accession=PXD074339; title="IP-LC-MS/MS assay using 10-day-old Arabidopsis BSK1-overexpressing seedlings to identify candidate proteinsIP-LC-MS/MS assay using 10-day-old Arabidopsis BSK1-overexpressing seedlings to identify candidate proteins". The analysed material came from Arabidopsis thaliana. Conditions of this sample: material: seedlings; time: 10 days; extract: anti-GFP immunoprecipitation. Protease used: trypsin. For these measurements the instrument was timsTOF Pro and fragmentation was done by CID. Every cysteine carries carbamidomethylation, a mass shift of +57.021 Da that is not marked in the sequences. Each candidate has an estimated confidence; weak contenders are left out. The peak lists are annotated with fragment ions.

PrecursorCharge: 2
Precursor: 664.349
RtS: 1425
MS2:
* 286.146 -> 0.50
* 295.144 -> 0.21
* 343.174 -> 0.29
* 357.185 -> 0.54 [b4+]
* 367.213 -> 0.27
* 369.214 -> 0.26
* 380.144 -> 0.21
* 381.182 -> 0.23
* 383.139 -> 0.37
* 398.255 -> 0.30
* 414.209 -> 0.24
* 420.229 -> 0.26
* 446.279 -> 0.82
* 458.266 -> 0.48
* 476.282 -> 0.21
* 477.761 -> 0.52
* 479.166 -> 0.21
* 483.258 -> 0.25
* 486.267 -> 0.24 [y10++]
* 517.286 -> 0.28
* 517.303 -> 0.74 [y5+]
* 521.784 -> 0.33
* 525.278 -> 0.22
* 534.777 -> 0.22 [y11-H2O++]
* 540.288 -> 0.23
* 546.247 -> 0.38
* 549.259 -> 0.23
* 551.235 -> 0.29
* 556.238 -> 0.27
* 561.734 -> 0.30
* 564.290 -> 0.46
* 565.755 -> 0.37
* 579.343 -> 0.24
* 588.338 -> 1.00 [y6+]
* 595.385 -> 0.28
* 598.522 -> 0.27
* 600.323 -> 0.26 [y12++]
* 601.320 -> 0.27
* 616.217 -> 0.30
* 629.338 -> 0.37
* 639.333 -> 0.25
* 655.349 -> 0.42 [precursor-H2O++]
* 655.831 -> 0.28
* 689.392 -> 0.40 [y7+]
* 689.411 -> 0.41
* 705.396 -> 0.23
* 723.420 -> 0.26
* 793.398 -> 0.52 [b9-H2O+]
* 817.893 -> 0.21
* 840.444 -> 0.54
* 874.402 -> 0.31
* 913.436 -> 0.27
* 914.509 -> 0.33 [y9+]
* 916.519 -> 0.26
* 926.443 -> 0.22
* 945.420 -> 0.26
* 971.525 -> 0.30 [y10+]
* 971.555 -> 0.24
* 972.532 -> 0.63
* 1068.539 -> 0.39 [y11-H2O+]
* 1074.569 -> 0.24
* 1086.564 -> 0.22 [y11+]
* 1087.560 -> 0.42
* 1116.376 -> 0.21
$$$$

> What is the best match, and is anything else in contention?
* AGLDGPQTAAAVEK	99%